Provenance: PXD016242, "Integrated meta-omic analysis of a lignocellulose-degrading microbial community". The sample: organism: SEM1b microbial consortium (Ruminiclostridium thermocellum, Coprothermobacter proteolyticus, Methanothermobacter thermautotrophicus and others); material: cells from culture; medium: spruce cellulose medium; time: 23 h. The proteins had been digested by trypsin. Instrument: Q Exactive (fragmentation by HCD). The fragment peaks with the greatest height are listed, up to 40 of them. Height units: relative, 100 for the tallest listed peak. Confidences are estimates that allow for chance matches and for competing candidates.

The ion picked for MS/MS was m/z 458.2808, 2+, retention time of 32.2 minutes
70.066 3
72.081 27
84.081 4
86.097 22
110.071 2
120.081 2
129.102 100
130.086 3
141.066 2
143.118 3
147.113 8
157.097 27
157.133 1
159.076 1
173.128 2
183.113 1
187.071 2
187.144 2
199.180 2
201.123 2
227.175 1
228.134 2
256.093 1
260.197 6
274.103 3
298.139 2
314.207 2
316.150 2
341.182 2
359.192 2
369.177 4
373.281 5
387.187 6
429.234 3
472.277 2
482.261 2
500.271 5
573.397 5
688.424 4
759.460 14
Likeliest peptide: GVAN(+0.98)SILIK, probability 0.99
Molecular formula: C41H74N10O13 | Monoisotopic mass: 914.5437 Da | Explained intensity: 89% | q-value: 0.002 | Neutral mass: 914.547 Da | Residues the ladder does not order: G1-V2, S5-I6
Matched peaks:
70.066 3 ?
72.081 27 immonium V
84.081 4 immonium K-NH3
86.097 22 immonium L/I
110.071 2 ?
120.081 2 ?
129.102 100 a2
130.086 3 y1-NH3
141.066 2 ?
143.118 3 ?
147.113 8 y1
157.097 27 b2
157.133 1 ?
159.076 1 internal-AN(+0.98)-CO
173.128 2 internal-SI-CO
183.113 1 internal-SI-H2O
187.071 2 internal-AN(+0.98)
187.144 2 ?
199.180 2 internal-IL-CO
201.123 2 internal-SI
227.175 1 internal-IL
228.134 2 b3
256.093 1 internal-AN(+0.98)S-H2O
260.197 6 y2
274.103 3 internal-AN(+0.98)S
298.139 2 internal-N(+0.98)SI-H2O
314.207 2 internal-SIL
316.150 2 internal-N(+0.98)SI
341.182 2 ?
359.192 2 ?
369.177 4 ?
373.281 5 y3
387.187 6 internal-AN(+0.98)SI
429.234 3 internal-N(+0.98)SIL
472.277 2 ?
482.261 2 ?
500.271 5 ?
573.397 5 y5
688.424 4 y6
759.460 14 y7